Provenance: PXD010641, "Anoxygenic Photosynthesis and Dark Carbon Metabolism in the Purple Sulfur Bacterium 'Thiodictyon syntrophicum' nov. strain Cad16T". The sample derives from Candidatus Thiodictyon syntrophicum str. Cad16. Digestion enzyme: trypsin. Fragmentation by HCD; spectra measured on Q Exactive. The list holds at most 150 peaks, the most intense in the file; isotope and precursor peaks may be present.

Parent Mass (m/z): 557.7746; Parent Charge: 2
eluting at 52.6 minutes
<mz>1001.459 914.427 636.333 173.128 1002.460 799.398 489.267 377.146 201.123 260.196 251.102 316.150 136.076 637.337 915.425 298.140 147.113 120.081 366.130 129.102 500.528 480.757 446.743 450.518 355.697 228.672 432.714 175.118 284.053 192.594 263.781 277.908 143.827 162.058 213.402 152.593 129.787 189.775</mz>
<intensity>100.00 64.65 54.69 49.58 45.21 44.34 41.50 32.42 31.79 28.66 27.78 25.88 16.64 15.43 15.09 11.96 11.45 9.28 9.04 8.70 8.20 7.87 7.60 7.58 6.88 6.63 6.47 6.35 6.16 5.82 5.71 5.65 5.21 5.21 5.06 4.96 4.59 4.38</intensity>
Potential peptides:
1) ISDYFGGDLK (secure)
Chemical formula: C51H75N11O17
Calculated mass: 1113.5342 Da
Intensity explained: 82%
Bond coverage: 7 of 9
Observed mass: 1113.535 Da
Matched peaks: y9 (1001.459); y8 (914.427); y6 (636.333); a2 (173.128); y9 13C (1002.460); y7 (799.398); y5 (489.267); internal FGGD (377.146); b2 (201.123); y2 (260.196); b3 (316.150); imm Y (136.076); y6 13C (637.337); y8 13C (915.425); b3-H2O (298.140); y1 (147.113); imm F (120.081); internal SDY (366.130); y1-H2O (129.102)